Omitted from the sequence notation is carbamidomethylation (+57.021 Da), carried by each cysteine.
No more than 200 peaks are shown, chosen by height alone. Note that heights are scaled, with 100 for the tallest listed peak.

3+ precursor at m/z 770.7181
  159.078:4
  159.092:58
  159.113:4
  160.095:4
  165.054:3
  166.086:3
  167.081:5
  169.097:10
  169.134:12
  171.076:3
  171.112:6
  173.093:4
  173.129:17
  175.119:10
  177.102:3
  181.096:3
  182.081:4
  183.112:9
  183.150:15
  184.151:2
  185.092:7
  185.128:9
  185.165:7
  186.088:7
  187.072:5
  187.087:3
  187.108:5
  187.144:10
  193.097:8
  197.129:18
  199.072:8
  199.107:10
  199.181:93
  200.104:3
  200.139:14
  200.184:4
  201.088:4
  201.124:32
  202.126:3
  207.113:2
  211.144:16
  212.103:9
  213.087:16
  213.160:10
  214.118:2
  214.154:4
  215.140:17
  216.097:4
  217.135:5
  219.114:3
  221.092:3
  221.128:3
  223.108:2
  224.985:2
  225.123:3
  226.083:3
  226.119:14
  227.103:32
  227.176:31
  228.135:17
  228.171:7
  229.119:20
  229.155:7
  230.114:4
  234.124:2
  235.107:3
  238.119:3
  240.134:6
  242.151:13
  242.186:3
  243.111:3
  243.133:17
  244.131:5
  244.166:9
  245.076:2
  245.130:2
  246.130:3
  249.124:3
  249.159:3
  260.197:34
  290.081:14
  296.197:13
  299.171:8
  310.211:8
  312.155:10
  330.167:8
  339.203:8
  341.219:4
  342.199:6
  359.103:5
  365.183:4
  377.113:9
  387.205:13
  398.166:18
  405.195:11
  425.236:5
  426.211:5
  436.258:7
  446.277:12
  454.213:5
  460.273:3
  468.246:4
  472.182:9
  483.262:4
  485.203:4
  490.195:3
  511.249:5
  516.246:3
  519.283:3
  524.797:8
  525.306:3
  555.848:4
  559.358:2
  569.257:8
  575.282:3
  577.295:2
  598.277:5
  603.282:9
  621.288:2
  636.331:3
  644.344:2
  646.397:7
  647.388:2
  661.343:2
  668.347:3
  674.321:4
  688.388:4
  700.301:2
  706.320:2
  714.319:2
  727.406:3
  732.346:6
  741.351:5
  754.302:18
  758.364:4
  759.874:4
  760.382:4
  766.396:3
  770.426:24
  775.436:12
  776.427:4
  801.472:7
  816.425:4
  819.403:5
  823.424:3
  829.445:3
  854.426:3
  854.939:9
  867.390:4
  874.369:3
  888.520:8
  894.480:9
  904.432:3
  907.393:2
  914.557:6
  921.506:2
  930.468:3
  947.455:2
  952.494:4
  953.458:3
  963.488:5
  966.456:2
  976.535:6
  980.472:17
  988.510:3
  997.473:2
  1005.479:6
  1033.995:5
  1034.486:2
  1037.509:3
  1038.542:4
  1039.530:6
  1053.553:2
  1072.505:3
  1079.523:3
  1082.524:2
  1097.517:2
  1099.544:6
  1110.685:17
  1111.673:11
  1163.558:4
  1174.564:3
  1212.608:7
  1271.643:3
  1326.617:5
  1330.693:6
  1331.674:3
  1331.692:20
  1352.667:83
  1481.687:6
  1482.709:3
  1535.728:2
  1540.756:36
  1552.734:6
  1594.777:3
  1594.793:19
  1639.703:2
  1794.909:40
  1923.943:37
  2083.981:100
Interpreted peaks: [(260.197, "y2"), (446.277, "y3"), (559.358, "y4"), (646.397, "y5"), (775.436, "y6"), (888.520, "y7"), (1330.693, "y11"), (741.351, "y12^2+"), (1594.793, "y13"), (1794.909, "y15"), (1923.943, "y16"), (2083.981, "y17"), (227.176, "b2"), (387.205, "b3"), (516.246, "b4"), (603.282, "b5"), (829.445, "b7"), (980.472, "b8"), (1535.728, "b13"), (242.186, "y2-H2O"), (732.346, "y12-H2O^2+"), (199.181, "a2"), (575.282, "a5"), (312.155, "ESL-H2O internal"), (330.167, "ESL internal"), (359.103, "CES-H2O internal"), (377.113, "CES internal"), (490.195, "LCES internal"), (159.092, "imm W"), (160.095, "imm W isotope"), (200.184, "a2 isotope")]
Call: LLCESLLEPGCQLESLWIK and a sodium ion in place of a proton (+21.982 Da), position not fixed by the fragments
Conf.: strong, 90%
Other candidates: -
Protein match: Ribonuclease inhibitor (Rnh1, Q91VI7)
Taxon: Mus musculus

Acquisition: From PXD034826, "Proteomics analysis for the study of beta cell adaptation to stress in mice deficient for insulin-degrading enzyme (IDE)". organism=Mus musculus. Recorded for this sample: strain: NOD; material: pancreatic islets. Protease: trypsin. Spectra from timsTOF. Where isotope peaks gave a fragment's charge, it was converted to its singly charged m/z.